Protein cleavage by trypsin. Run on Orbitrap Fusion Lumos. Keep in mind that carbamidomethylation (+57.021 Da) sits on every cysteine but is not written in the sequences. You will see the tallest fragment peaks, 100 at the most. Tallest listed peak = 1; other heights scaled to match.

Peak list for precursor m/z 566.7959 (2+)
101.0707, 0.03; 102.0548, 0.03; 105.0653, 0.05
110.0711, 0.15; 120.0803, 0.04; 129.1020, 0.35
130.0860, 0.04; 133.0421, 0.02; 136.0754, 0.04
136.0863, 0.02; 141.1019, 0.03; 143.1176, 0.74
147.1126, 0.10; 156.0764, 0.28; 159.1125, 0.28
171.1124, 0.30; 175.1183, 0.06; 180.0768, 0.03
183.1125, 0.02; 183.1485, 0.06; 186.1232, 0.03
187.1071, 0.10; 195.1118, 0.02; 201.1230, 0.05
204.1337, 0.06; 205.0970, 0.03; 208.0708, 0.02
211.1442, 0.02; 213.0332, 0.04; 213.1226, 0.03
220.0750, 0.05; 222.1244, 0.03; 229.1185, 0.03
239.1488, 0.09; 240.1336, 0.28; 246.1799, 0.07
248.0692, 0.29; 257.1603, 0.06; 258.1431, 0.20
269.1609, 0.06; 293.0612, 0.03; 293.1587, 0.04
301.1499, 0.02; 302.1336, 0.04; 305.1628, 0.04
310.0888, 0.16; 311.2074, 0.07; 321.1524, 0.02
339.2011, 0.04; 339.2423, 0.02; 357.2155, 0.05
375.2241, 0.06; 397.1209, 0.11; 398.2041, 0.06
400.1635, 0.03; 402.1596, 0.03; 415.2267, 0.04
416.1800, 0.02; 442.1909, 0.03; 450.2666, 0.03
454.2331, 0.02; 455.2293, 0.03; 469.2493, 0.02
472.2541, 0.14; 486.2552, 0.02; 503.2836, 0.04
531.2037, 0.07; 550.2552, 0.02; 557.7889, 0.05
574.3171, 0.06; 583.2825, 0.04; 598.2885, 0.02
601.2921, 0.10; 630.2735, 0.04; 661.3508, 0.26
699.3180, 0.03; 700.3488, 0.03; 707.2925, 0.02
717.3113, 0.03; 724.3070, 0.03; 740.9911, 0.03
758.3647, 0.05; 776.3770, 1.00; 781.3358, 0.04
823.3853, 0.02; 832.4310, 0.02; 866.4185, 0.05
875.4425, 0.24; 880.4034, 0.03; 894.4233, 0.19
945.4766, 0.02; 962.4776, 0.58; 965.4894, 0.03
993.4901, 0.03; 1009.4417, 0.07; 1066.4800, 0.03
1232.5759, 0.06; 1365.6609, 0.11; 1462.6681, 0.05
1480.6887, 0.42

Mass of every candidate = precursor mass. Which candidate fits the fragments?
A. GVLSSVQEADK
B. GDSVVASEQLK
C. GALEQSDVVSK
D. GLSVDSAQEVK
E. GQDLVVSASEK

Option D: GLSVDSAQEVK.

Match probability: 99%
Fragment assignments:
y1 +K 147.1126
y2 +V 246.1799
y3 +E 375.2241
y4 +Q 503.2836
y5 +A 574.3171
y6 +S 661.3508
y7 +D 776.3770
y8 +V 875.4425
y9 +S 962.4776
b2 +GL 171.1124
b3 +S 258.1431
b4 +V 357.2155
b8 758.3647
y1-H2O 129.1020
y1-NH3 130.0860
y4-NH3 486.2552
b3-H2O 240.1336
b4-H2O 339.2011
b5-H2O 454.2331
a2 143.1176
p-H2O^2+ 557.7889
int SV-CO 159.1125
int LS-H2O 183.1125
int SV 187.1071
int LS 201.1230
int EV 229.1185
int SVD 302.1336
int DSAQ 402.1596
int SAQE 416.1800
Q immonium 101.0707
E immonium 102.0548